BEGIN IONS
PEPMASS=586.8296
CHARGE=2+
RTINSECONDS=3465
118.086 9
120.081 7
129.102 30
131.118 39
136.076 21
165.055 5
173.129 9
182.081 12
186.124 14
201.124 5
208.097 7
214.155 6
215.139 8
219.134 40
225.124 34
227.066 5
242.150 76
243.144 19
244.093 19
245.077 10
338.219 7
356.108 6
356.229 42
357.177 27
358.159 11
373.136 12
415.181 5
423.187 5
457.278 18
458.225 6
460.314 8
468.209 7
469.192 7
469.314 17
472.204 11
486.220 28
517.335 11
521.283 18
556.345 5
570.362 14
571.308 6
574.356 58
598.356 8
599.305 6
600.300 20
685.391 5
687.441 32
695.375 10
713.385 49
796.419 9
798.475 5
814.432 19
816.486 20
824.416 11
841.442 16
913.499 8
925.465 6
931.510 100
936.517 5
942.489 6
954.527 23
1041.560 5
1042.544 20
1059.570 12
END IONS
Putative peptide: IQDELGGKITV 99%
Calculated monoisotopic mass: 1171.6449 Da; Precursor error: -0.2 ppm; Cleavages seen: 10 of 10; Source protein: Regulator of microtubule dynamics protein 2 (RMDN2, Q96LZ7); Neutral mass: 1171.645 Da
Ion assignments: y1 = 118.09 | internal-GK = 186.12 | y2-H2O = 201.12 | a2 = 214.16 | internal-IT = 215.14 | y2 = 219.13 | b2-NH3 = 225.12 | internal-DE-H2O = 227.07 | b2 = 242.15 | internal-GGK = 243.14 | internal-QD = 244.09 | internal-DE = 245.08 | internal-LGGK = 356.23 | b3 = 357.18 | internal-DEL = 358.16 | internal-QDE = 373.14 | internal-DELG = 415.18 | a4 = 458.23 | y4 = 460.31 | b4-H2O = 468.21 | b4-NH3 = 469.19 | b4 = 486.22 | y5 = 517.34 | y10-H2O++ = 521.28 | y6-H2O = 556.35 | a5 = 571.31 | y6 = 574.36 | b5 = 599.31 | y7 = 687.44 | y8-H2O = 798.48 | y8 = 816.49 | b8-NH3 = 824.42 | b8 = 841.44 | y9-H2O = 913.50 | y9 = 931.51 | b9-H2O = 936.52 | b9 = 954.53 | y10-H2O = 1041.56 | y10-NH3 = 1042.54 | y10 = 1059.57

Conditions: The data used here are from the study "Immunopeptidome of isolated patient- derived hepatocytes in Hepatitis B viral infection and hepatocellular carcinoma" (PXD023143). Sample origin: Homo sapiens. Conditions of this sample: extract: HLA-I bound peptides (immunoprecipitation). Peptides analyzed as is, no protease digest. Measured on Orbitrap Fusion Lumos (HCD).